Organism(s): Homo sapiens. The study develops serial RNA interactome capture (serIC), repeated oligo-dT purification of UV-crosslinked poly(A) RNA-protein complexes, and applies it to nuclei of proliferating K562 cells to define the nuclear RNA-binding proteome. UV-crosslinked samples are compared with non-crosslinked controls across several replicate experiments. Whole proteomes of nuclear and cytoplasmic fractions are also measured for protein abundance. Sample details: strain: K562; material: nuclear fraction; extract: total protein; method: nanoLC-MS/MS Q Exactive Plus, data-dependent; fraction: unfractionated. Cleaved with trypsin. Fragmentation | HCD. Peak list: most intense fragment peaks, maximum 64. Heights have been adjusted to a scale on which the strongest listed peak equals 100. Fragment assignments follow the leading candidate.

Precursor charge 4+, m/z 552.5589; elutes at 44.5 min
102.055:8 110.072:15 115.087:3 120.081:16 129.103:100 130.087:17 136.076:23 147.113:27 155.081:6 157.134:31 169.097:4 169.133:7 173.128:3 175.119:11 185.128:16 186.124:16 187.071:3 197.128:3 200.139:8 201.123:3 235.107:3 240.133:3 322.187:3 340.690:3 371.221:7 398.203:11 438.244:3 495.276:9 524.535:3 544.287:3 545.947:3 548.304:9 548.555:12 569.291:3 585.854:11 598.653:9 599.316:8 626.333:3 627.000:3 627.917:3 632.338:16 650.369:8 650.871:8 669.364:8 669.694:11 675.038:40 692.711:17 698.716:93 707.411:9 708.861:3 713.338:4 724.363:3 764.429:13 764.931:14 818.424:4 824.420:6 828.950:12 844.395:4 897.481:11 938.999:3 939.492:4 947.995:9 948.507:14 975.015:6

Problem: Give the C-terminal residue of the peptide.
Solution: It is lysine (K).

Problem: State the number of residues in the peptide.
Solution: Residues: 19.

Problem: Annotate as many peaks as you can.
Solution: 147.113 y1, 585.854 y10²⁺, 650.369 y11²⁺, 764.429 y13²⁺, 828.950 y14²⁺, 897.481 y15²⁺, 598.653 y15³⁺, 947.995 y16²⁺, 632.338 y16³⁺, 675.038 y17³⁺, 698.716 y18³⁺, 185.128 b2, 340.690 b6²⁺, 398.203 b7²⁺, 129.103 y1-H2O, 130.087 y1-NH3, 938.999 y16-H2O²⁺, 939.492 y16-NH3²⁺, 157.134 a2, 548.304 p-NH3⁴⁺, 186.124 int GK, 200.139 int AK, 438.244 int AKTH, 102.055 immonium E, 110.072 immonium H, 548.555 p-NH3⁴⁺ 13C, 650.871 y11²⁺ 13C, 764.931 y13²⁺ 13C

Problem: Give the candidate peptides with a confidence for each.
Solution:
1. IAKTHEDIEAQIREIQGKK 99%

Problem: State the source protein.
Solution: Splicing factor 3B subunit 1 (SF3B1, O75533), residues 4 to 22.

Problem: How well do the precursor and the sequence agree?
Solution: The calculated m/z is 552.5590, so the error is -0.2 ppm.

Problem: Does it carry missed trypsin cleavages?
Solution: The chain stayed uncut after K3, R13 and K18, which makes 3.